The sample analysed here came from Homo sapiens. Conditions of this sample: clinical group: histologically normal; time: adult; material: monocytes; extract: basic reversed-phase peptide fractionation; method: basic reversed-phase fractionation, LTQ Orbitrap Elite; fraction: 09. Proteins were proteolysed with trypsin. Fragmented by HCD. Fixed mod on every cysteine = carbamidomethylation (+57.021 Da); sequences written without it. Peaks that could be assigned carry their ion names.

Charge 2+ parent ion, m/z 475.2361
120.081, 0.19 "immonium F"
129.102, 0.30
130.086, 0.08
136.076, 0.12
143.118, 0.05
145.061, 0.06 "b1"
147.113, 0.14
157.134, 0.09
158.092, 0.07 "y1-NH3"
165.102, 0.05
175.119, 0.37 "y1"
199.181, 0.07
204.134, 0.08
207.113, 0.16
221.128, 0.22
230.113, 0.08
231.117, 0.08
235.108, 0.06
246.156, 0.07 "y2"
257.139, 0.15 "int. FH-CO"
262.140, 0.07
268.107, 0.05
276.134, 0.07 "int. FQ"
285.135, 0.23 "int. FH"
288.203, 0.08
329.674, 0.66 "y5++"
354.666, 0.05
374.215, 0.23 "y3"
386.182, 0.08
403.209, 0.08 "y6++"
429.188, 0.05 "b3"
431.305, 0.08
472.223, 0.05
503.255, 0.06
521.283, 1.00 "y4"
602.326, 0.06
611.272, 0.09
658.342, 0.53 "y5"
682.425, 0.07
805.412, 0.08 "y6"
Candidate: (+43.01)-TFHFQAR
How sure: almost certain
PTMs: carbamylation on the N-terminus
Formula: C43H60N14O11
Calculated mass: 948.4566 Da
Explained intensity: 62%
Cleavages seen: 6 of 6
From protein: Oxysterol-binding protein-related protein 9 (OSBPL9, Q96SU4)
Residues: 76-82
Neutral mass: 948.458 Da